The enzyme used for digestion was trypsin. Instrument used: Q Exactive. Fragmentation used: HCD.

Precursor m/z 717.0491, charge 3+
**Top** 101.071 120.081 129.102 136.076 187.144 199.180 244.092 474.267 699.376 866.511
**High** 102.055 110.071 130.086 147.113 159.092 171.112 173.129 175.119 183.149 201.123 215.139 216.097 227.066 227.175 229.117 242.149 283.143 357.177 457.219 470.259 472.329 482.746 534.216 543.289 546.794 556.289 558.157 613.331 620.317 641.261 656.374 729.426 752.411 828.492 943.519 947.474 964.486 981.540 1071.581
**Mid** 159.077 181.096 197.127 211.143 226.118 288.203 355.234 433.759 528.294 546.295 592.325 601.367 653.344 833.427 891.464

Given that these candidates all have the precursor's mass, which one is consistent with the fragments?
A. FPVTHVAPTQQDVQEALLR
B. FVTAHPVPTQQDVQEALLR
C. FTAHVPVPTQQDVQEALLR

Answer C: FTAHVPVPTQQDVQEALLR. Count the b and y ions that match: 10 for A, 12 for B and 14 for C.

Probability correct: 99%
Identified fragments: [(175.119, "y1+"), (288.203, "y2+"), (472.329, "y4+"), (601.367, "y5+"), (729.426, "y6+"), (828.492, "y7+"), (943.519, "y8+"), (1071.581, "y9+"), (699.376, "y12++"), (457.219, "b4+"), (229.117, "b4++"), (556.289, "b5+"), (653.344, "b6+"), (752.411, "b7+"), (528.294, "a5+"), (357.177, "int VQE"), (101.071, "Imm-Q"), (102.055, "Imm-E"), (110.071, "Imm-H"), (120.081, "Imm-F")]